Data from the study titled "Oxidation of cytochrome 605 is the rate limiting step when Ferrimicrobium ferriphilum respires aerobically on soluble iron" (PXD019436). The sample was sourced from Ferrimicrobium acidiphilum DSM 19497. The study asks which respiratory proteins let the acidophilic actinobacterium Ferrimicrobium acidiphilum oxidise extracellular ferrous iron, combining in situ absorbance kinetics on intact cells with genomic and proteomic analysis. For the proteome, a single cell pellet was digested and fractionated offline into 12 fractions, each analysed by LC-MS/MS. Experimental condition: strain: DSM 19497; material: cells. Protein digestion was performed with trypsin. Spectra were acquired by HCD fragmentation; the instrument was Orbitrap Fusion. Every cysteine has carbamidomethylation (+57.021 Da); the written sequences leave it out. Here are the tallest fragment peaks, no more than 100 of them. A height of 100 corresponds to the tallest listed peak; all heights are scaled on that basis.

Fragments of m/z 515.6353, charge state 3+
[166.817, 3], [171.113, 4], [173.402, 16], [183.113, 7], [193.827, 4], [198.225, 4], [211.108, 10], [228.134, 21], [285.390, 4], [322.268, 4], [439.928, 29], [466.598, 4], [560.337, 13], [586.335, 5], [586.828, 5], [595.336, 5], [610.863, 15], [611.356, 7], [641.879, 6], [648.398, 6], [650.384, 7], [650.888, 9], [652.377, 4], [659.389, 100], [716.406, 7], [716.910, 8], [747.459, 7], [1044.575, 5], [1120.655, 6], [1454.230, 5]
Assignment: INPTTSAIVHHVKK
How sure: 90%
Formula: C69H117N21O19
Monoisotopic mass: 1543.8835 Da
Error: +0.4 ppm
Share of listed intensity explained: 70%
Bond coverage: 6 of 13
Protein: NADH-quinone oxidoreductase subunit M (nuoM, A0A0D8FWL1)
Residues: 476-489
Protein's organism: Ferrimicrobium acidiphilum
Order not shown by the fragments: T5-I8, H10-K14
Matched peaks: y5+ 648.40, y6+ 747.46, y10++ 560.34, y11++ 610.86, y12++ 659.39, y12+++ 439.93, y13++ 716.41, b2+ 228.13, y12-H2O++ 650.38, b2-NH3+ 211.11, y12-H2O++ isotope 650.89, y13++ isotope 716.91